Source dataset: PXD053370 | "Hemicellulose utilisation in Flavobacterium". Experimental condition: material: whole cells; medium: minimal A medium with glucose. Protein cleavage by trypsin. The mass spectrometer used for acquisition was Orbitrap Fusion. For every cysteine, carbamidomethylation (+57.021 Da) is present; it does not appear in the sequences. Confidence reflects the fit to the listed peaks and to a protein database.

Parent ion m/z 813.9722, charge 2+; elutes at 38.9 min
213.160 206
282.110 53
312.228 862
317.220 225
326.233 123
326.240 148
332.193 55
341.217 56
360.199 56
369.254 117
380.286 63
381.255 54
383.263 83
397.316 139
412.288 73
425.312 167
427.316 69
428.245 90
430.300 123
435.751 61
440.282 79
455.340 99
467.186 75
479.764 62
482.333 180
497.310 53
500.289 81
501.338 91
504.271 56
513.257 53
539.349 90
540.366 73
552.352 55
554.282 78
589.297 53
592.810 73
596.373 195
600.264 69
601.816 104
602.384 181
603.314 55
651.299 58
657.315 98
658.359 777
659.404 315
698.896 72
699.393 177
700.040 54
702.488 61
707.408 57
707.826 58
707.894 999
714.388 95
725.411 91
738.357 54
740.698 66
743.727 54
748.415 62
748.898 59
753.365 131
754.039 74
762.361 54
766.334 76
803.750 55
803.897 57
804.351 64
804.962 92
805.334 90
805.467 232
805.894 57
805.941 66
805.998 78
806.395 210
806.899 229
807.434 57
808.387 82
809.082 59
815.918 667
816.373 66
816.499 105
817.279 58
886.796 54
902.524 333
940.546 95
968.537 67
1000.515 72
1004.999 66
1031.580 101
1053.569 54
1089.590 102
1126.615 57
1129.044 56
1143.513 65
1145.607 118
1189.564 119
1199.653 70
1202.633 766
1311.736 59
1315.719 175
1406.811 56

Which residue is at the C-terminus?
K, lysine.

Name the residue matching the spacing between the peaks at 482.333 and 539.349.
The gap amounts to 57.016; the matching residue is glycine (G) at residue mass 57.021.

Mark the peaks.
317.220 y3 +LGK, 430.300 y4 +I, 501.338 y5 +A, 602.384 y6 +T, 659.404 y7 +G, 902.524 y10 +SGV, 1031.580 y11 +E, 1145.607 y13 +GG, 1202.633 y14 +G, 601.816 y14²⁺, 1315.719 y15 +L, 658.359 y15²⁺, 707.894 y16²⁺ +V, 213.160 b2 +LV, 312.228 b3 +V, 425.312 b4 +L, 482.333 b5 +G, 539.349 b6 +G, 596.373 b7 +G, 725.411 b8 +E, 968.537 b11 +SGV, 1126.615 b13 +GT, 412.288 y4-H2O, 592.810 y14-H2O²⁺, 698.896 y16-H2O²⁺, 699.393 y16-NH3²⁺, 748.415 y17-H2O²⁺, 707.408 b8-H2O, 397.316 a4, 940.546 a11, 804.962 precursor-H2O²⁺, 805.467 precursor-NH3²⁺

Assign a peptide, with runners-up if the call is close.
LVVLGGGESGVGTAILGK
Probability: 99%

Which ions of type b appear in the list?
b2, b3, b4, b5, b6, b7, b8, b11 and b13.